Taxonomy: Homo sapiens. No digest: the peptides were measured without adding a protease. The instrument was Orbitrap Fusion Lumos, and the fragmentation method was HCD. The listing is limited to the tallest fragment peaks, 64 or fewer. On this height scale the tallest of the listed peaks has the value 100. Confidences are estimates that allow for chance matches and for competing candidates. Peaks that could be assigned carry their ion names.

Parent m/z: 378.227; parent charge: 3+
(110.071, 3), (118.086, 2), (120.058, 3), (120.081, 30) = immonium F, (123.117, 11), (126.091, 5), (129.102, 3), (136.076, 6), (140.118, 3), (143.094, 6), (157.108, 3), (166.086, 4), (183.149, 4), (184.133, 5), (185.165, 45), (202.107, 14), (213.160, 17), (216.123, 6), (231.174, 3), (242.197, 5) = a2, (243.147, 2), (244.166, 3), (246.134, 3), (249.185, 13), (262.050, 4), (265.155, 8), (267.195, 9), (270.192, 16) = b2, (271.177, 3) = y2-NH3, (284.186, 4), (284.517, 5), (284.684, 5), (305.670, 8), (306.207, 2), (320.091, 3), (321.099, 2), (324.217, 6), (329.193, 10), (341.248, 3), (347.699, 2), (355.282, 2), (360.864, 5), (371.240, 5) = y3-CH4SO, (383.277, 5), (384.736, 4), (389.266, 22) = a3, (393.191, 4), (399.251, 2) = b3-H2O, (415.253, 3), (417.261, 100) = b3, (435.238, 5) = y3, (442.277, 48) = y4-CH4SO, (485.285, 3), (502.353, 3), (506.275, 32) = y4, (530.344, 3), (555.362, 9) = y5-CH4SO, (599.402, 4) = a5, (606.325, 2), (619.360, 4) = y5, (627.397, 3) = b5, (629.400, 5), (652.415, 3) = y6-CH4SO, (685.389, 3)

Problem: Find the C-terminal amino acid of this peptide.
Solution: Leucine or isoleucine, symbol L/I.

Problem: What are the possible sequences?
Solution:
  RLFPIAM(+15.99)RL	0.99

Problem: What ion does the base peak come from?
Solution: The peak at m/z 417.261 is assigned to b3, which represents the first 3 residues (RLF), charge 1+.

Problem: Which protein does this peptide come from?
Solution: Cytochrome P450 3A4 (CYP3A4, P08684), residues 365 to 373.

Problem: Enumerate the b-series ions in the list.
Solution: b2, b3 and b5.

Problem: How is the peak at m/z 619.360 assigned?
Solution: m/z 619.360 is assigned as y5, that is, the last 5 residues (IAMRL), charge 1+.